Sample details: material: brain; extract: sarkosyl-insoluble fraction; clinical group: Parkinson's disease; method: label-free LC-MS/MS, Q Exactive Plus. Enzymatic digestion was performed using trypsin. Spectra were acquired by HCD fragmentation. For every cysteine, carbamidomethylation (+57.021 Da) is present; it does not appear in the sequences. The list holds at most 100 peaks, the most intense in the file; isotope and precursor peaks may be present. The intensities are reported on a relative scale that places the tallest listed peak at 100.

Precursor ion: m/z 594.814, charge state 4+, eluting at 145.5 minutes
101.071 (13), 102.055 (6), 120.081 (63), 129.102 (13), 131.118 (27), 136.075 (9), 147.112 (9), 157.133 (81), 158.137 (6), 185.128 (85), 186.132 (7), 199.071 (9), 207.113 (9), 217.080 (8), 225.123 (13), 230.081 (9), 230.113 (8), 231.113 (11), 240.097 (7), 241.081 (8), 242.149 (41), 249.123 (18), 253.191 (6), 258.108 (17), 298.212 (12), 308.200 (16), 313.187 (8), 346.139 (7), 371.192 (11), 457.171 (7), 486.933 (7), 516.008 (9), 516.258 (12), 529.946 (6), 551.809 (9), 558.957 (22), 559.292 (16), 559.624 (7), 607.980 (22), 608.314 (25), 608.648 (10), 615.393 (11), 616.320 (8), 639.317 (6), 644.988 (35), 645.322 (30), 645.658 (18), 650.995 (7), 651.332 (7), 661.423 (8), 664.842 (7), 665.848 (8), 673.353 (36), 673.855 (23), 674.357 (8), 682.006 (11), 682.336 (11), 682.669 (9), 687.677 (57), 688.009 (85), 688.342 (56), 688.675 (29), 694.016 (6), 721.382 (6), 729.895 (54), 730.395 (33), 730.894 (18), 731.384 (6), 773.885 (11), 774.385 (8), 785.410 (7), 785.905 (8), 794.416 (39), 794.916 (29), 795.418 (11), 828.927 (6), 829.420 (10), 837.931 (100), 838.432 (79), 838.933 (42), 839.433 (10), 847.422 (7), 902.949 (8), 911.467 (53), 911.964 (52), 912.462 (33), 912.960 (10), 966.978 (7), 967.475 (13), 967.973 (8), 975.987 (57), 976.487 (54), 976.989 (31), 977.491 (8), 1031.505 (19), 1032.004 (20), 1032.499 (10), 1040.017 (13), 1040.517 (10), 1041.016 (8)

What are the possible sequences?
LALQEFSELNERMAELRAQK, 99%

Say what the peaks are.
y1 = 147.112, y5 = 615.393, y5^2+ = 308.200, y9^2+ = 551.809, y11^2+ = 673.353, y12^2+ = 729.895, y12^3+ = 486.933, y13^2+ = 794.416, y13^3+ = 529.946, y14^2+ = 837.931, y14^3+ = 558.957, y15^2+ = 911.467, y15^3+ = 607.980, y16^2+ = 975.987, y16^3+ = 650.995, y17^2+ = 1040.017, b2 = 185.128, b3 = 298.212, y1-18 = 129.102, y11-17^2+ = 664.842, y12-17^2+ = 721.382, y13-18^2+ = 785.410, y13-17^2+ = 785.905, y14-18^2+ = 828.927, y14-17^2+ = 829.420, y15-17^2+ = 902.949, y16-18^2+ = 966.978, y16-17^2+ = 967.475, y17-17^2+ = 1031.505, a2 = 157.133, int. SE-18 = 199.071, int. SE = 217.080, int. QE-28 = 230.113, int. QE-18 = 240.097, int. LQ = 242.149, int. QE = 258.108, int. ALQ = 313.187, int. LQE = 371.192, Imm-Q = 101.071, Imm-E = 102.055, Imm-F = 120.081, a2 iso1 = 158.137, b2 iso1 = 186.132, y14^3+ iso1 = 559.292, y14^3+ iso2 = 559.624, y15^3+ iso1 = 608.314, y15^3+ iso2 = 608.648, y16^3+ iso1 = 651.332, y11^2+ iso1 = 673.855, y11^2+ iso2 = 674.357, y12^2+ iso1 = 730.395, y12^2+ iso2 = 730.894, y13^2+ iso1 = 794.916, y13^2+ iso2 = 795.418, y14^2+ iso1 = 838.432, y14^2+ iso2 = 838.933, y14^2+ iso3 = 839.433, y15^2+ iso1 = 911.964, y15^2+ iso2 = 912.462, y15^2+ iso3 = 912.960, y16-17^2+ iso1 = 967.973, y16^2+ iso1 = 976.487, y16^2+ iso2 = 976.989, y16^2+ iso3 = 977.491, y17-17^2+ iso1 = 1032.004, y17-17^2+ iso2 = 1032.499, y17^2+ iso1 = 1040.517, y17^2+ iso2 = 1041.016

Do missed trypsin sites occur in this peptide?
Number missed: 2, directly after R12 and R17.

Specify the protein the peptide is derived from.
Serine/threonine-protein kinase MRCK beta (CDC42BPB, Q9Y5S2), residues 572 to 591.

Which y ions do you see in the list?
y1, y5, y9, y11, y12, y13, y14, y15, y16 and y17.